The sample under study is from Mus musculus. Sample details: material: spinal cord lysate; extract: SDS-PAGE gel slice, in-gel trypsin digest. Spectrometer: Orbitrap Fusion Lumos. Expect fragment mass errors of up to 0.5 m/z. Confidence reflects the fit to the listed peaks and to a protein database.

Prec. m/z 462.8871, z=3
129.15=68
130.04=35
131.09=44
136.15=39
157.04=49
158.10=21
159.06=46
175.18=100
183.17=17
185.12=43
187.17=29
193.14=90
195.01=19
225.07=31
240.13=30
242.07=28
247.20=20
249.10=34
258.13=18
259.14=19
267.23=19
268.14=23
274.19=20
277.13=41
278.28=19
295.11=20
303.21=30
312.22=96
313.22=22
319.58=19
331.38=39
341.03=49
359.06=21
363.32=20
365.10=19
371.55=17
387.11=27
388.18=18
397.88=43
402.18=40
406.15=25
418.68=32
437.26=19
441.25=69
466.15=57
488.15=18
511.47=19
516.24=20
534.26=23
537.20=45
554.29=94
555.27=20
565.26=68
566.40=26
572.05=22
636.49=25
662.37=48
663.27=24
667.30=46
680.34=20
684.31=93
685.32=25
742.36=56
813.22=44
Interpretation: EQM[Oxidation]EWLIEHR - 0.99
Calculated mass: 1385.6398 Da | Precursor error: -0.2 ppm | Bonds covered: 7 of 9 | From protein: Cullin-5 (Cul5, Q9D5V5) | Species: Mus musculus | Order not fixed by the main ion series: E1-Q2, M3-E4
Peak labels: 175.18 -> y1, 312.22 -> y2, 554.29 -> y4, 441.25 -> y3, 565.26 -> y8++, 667.30 -> y5, 159.06 -> Imm-W, 240.13 -> b2-H2O, 387.11 -> b3-H2O, 534.26 -> b4, 555.27 -> y4 M+1, 516.24 -> b4-H2O, 258.13 -> b2